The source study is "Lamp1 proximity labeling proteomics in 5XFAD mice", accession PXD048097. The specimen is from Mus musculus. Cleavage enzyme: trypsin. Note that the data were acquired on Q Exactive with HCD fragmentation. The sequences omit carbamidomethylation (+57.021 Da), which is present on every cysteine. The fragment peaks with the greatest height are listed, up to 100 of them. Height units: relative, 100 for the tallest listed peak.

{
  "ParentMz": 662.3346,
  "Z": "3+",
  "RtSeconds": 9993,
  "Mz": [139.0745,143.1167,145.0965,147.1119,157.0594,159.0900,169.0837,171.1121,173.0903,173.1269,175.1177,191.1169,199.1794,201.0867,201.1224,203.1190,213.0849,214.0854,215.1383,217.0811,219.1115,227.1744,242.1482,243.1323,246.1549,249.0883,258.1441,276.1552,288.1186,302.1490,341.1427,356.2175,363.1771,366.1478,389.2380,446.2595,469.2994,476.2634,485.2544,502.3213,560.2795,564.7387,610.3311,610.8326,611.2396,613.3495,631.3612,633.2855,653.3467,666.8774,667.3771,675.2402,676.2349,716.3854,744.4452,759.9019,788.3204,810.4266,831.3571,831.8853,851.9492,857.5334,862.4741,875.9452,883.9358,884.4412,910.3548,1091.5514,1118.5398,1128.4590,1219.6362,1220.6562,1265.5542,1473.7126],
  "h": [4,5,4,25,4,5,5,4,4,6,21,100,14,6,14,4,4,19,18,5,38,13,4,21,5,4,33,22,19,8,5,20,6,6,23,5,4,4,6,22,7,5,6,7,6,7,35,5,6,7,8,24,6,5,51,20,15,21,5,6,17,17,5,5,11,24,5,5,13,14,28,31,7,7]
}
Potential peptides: {"AFM[+15.9949]TADLPNELIELLEK with a sodium ion in place of a proton (+21.982 Da); the site is not settled": "90%"}
Matched peaks: 147.1119 y1, 276.1552 y2, 389.2380 y3, 502.3213 y4, 631.3612 y5, 744.4452 y6, 857.5334 y7, 1219.6362 y10, 610.3311 y10^2, 666.8774 y11^2, 759.9019 y13^2, 810.4266 y14^2, 883.9358 y15^2, 219.1115 b2, 366.1478 b3, 1128.4590 b10, 258.1441 y2-H2O, 613.3495 y5-H2O, 851.9492 y15-CH4SO^2, 302.1490 b3-CH4SO, 191.1169 a2, 145.0965 internal TA-CO, 173.0903 internal TA, 199.1794 internal LI-CO, 215.1383 internal IE-CO, 227.1744 internal LI, 243.1323 internal IE, 249.0883 internal M[+15.9949]T, 288.1186 internal TAD, 356.2175 internal LIE, 469.2994 internal LIEL, 610.8326 y10^2 M+1, 667.3771 y11^2 M+1